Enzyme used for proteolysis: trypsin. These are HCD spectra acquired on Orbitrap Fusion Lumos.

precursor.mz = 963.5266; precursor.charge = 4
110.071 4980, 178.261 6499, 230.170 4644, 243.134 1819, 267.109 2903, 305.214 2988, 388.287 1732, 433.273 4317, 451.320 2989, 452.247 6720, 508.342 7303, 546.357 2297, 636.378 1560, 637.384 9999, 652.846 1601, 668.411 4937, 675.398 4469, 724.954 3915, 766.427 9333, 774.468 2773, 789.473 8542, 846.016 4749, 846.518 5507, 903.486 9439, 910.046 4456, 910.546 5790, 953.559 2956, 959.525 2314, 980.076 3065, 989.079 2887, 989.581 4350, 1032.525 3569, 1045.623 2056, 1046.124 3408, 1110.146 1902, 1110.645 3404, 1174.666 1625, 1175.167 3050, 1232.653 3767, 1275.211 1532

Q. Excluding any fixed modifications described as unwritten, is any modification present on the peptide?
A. Yes, this peptide carries a TMTpro tag on the N-terminus, a TMTpro tag on K6 and a TMTpro tag on K26.

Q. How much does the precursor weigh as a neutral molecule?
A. That works out to 3850.077 Da: (m/z − 1.00728) × 4.

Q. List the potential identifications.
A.
1. [+304.2071]-QLEVEK[+304.2071]LELQSALEEAEASLEHEEGK[+304.2071]	firm, 99%

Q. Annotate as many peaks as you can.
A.
ion	m/z
y1+	451.320
y2+	508.342
y3+	637.384
y4+	766.427
y5+	903.486
y5++	452.247
y6+	1032.525
y8+	1232.653
b1+	433.273
b2+	546.357
b3+	675.398
b4+	774.468
b6++	668.411
b7++	724.954
b8++	789.473
b9++	846.016
b10++	910.046
b11++	953.559
b12++	989.079
b13++	1045.623
b14++	1110.146
b15++	1174.666
b12-H2O++	980.076
internal-LE	243.134
internal-EH	267.109
imm(H)	110.071
intact tag	305.214
b9++ isotope	846.518
b10++ isotope	910.546
b12++ isotope	989.581
b13++ isotope	1046.124
b14++ isotope	1110.645
b15++ isotope	1175.167